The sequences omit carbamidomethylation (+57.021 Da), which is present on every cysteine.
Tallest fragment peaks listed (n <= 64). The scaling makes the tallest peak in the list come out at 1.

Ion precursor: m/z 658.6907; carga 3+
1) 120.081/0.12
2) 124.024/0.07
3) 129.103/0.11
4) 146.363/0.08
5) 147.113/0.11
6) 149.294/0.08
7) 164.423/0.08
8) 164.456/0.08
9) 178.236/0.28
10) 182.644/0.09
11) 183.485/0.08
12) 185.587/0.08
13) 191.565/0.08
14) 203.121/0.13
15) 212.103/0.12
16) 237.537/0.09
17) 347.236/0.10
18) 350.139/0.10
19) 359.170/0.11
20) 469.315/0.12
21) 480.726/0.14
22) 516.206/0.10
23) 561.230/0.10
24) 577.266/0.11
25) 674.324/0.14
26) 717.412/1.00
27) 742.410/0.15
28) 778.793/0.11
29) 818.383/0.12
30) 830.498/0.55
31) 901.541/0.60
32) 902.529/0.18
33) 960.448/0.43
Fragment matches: y7 (717.412); y9 (901.541); y8 (830.498); b9 (960.448); b6 (674.324); a2 (203.121); y1 (147.113); y1-18 (129.103); y3 (347.236); b5 (561.230)
Candidate: VMSENISQAIALN[Deamidated]GVVVTK (prob. 85%)
Modified residues: deamidation on N13
Elemental formula: C85H148N22O29S
Precursor mass error: -0.0 ppm
Bonds covered: 8 of 18
Neutral mass: 1973.050 Da

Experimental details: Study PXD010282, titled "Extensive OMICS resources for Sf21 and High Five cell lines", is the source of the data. The study's record names Spodoptera frugiperda and Trichoplusia ni. Sample conditions: strain: High Five; material: cells; extract: tryptic peptides, high pH reversed-phase prefractionated; method: MaxQuant Andromeda peak list, HCD FTMS. Proteolysis was carried out with trypsin. Fragments with a clear isotope pattern were recalculated as singly charged ions.